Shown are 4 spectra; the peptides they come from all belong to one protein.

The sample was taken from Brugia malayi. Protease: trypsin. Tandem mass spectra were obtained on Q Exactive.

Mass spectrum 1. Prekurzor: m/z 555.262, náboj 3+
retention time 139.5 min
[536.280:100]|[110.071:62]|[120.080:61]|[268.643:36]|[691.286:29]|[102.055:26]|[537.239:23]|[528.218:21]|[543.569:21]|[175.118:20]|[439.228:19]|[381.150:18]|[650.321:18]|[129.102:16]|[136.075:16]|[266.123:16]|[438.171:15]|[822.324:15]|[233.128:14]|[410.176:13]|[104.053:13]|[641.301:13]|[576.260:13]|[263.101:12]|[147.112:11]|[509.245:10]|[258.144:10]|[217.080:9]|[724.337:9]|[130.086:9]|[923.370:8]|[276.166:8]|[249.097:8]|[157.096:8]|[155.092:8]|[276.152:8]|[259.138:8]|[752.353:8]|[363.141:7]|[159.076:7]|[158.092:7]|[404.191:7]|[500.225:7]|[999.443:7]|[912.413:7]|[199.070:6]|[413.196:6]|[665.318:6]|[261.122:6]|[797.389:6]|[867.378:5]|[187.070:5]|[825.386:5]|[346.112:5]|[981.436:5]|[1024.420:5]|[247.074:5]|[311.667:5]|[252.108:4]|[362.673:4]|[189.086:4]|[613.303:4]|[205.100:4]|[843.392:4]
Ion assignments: 175.118: y1 +R | 276.166: y2 +T | 439.228: y3 +Y | 536.280: y4 +P | 268.643: y4 2+ | 665.318: y5 +E | 752.353: y6 +S | 867.378: y7 +D | 187.070: b2 +GE | 438.171: b4 +NH | 537.239: b5 +V | 650.321: b6 +I | 797.389: b7 +F | 912.413: b8 +D | 999.443: b9 +S | 500.225: b9 2+ | 158.092: y1-NH3 | 259.138: y2-NH3 | 981.436: b9-H2O | 159.076: a2 | 410.176: a4 | 509.245: a5 | 189.086: int. SE-CO | 199.070: int. SE-H2O | 217.080: int. SE | 233.128: int. PY-CO | 252.108: int. NH | 261.122: int. PY | 263.101: int. FD | 363.141: int. ENH-H2O | 381.150: int. ENH | 102.055: E immonium | 110.071: H immonium | 120.080: F immonium | 136.075: Y immonium
Putative peptide: GENHVIFDSEPYTR
Match confidence: 99%
Other contenders: -

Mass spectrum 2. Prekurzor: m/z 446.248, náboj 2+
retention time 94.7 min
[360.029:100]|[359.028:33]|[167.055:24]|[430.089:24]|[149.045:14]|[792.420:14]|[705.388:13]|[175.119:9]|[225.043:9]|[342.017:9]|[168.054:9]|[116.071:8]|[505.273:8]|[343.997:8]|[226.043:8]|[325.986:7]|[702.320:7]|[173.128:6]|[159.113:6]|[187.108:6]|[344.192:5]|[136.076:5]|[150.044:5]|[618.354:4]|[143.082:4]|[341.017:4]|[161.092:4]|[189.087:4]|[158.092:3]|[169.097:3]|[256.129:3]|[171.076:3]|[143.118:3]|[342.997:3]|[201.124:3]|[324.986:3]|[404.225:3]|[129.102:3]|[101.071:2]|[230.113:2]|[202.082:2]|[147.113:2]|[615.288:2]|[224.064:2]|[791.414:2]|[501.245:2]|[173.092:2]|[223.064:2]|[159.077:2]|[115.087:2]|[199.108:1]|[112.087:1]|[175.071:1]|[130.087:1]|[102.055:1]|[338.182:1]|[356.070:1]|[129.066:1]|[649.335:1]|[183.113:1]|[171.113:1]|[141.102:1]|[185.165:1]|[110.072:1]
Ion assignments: 175.119: y1 +R | 404.225: y3 +QT | 505.273: y4 +T | 618.354: y5 +I | 705.388: y6 +S | 792.420: y7 +S | 187.108: b2 +VS | 158.092: y1-NH3 | 344.192: y6-H2O 2+ | 169.097: b2-H2O | 256.129: b3-H2O | 159.113: a2 | 101.071: Q immonium | 112.087: R-NH3 immonium
Putative peptide: VSSITQTR
Match confidence: 99%
Other contenders: -

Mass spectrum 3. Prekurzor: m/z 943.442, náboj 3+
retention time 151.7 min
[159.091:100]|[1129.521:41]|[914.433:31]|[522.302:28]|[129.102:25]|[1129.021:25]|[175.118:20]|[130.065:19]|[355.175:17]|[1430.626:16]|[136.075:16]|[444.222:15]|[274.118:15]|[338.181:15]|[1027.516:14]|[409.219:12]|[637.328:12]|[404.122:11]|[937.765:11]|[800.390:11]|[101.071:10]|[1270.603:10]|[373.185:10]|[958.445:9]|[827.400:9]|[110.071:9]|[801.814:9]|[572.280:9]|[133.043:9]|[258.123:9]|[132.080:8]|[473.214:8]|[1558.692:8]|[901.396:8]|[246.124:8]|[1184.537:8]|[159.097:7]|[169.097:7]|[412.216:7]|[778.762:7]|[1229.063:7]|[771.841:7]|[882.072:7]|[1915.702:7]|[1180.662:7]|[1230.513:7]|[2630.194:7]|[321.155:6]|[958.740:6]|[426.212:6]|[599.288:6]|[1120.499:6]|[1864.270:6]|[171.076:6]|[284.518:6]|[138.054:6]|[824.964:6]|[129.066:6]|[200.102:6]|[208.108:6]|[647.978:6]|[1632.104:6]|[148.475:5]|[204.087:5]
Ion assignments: 175.118: y1 +R | 338.181: y2 +Y | 409.219: y3 +A | 522.302: y4 +L | 637.328: y5 +D | 800.390: y6 +Y | 914.433: y7 +N | 1027.516: y8 +L | 1430.626: y11 +C[Carbamidomethyl]DQ | 1129.021: y18 2+ | 373.185: b3 +VSW | 444.222: b4 +A | 572.280: b5 +Q | 1558.692: b13 | 901.396: b15 2+ +DQ | 321.155: y2-NH3 | 1120.499: y18-NH3 2+ | 1184.537: y19-NH3 2+ | 169.097: b2-H2O | 355.175: b3-H2O | 426.212: b4-H2O | 937.765: precursor-NH3 3+ | 200.102: int. AQ | 246.124: int. SW-CO | 258.123: int. WA | 274.118: int. SW | 404.122: int. QC[Carbamidomethyl]D | 412.216: int. PAKD | 473.214: int. SWAQ | 101.071: Q immonium | 133.043: C(cam) immonium | 136.075: Y immonium | 159.091: W immonium | 1129.521: y18 2+ isotope
Putative peptide: VSWAQPAKDTWQC[Carbamidomethyl]DQLNYDLAYR
Match confidence: 99%
Other contenders: -

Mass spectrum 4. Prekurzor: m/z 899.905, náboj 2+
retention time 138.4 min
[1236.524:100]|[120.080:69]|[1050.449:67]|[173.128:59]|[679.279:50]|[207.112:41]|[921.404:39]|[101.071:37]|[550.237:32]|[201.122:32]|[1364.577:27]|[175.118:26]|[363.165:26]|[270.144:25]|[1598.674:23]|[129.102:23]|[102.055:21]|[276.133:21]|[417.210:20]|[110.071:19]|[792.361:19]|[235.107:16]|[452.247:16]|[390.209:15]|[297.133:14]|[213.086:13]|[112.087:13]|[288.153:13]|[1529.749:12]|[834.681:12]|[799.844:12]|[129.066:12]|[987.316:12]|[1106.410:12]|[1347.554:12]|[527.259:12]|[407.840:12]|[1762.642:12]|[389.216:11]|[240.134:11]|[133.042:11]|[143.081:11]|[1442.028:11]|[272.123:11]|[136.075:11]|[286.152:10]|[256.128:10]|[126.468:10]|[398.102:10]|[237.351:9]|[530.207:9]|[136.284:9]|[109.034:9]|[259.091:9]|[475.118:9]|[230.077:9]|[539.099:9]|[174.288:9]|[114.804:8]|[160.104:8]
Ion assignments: 175.118: y1 +R | 390.209: y3 +SQ | 550.237: y4 +C[Carbamidomethyl] | 679.279: y5 +E | 792.361: y6 +I | 921.404: y7 +E | 1050.449: y8 +E | 1236.524: y9 +W | 1364.577: y10 +Q | 1598.674: y12 +SF | 799.844: y12 2+ | 201.122: b2 +SI | 288.153: b3 +S | 286.152: y2-NH3 | 1347.554: y10-NH3 | 270.144: b3-H2O | 417.210: b4-H2O | 173.128: a2 | 207.112: int. SF-CO | 235.107: int. SF | 259.091: int. EE | 276.133: int. FQ | 363.165: int. SFQ | 101.071: Q immonium | 102.055: E immonium | 112.087: R-NH3 immonium | 120.080: F immonium | 133.042: C(cam) immonium
Putative peptide: SISFQWEEIEC[Carbamidomethyl]SQR
Match confidence: 99%
Other contenders: -

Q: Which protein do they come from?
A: Fibronectin type III domain containing protein (Bm4801, A0A4E9F3V9).